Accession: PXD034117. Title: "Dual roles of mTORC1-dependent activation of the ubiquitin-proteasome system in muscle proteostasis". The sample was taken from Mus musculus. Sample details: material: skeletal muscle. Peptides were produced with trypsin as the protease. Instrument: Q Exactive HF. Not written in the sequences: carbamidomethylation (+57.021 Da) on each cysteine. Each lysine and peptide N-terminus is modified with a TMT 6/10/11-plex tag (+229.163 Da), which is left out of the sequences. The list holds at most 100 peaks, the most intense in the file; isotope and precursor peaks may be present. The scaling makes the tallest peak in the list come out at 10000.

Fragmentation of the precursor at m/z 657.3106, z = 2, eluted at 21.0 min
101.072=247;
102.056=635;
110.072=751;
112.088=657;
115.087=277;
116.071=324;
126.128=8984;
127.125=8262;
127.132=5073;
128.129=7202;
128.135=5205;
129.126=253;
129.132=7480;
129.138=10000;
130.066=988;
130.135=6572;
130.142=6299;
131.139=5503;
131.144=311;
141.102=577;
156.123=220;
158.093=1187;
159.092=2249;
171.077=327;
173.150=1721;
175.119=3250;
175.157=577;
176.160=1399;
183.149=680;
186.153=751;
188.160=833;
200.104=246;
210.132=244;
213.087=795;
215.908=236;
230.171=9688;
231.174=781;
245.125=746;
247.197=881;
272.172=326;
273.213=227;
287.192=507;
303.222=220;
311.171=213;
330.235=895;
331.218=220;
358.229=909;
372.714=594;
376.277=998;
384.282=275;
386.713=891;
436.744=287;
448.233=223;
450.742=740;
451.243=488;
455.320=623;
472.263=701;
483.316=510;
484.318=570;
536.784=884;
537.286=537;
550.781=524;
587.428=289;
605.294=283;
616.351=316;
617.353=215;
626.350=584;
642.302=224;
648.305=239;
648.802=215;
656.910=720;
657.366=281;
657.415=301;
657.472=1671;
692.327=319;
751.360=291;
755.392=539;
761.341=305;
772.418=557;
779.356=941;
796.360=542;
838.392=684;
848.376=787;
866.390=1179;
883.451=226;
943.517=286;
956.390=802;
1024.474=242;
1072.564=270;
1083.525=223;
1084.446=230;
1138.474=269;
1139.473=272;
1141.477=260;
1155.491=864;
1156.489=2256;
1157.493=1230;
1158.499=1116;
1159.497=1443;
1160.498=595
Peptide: QCSSSSWSR
ID confidence: 0.99
Alternative assignments: n/a
Modifications: only the fixed ones | Elemental formula: C50[13C]4H85N16[15N]O19S | Error: +2.6 ppm | Intensity explained: 72% | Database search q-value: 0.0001 | Protein match: Basement membrane-specific heparan sulfate proteoglycan core protein (Hspg2, Q05793)
Peak assignments:
y1	175.119
y3	448.233
y7	796.360
y8	956.390
b1	358.229
b3	605.294
b4	692.327
b5	779.356
b6	866.390
y1-NH3	158.093
y2-NH3	245.125
b5-H2O	761.341
b6-H2O	848.376
a1	330.235
a5	751.360
a6	838.392
precursor-H2O++	648.305
imm(Q)	101.072
imm(R-NH3)	112.088
imm(W)	159.092
whole tag	230.171
reporter	126.128
reporter	127.125
reporter	127.132
reporter	128.129
reporter	128.135
reporter	129.126
reporter	129.132
reporter	129.138
reporter	130.135
reporter	130.142
reporter	131.139
reporter	131.144
whole tag iso1	231.174
precursor-H2O++ iso1	648.802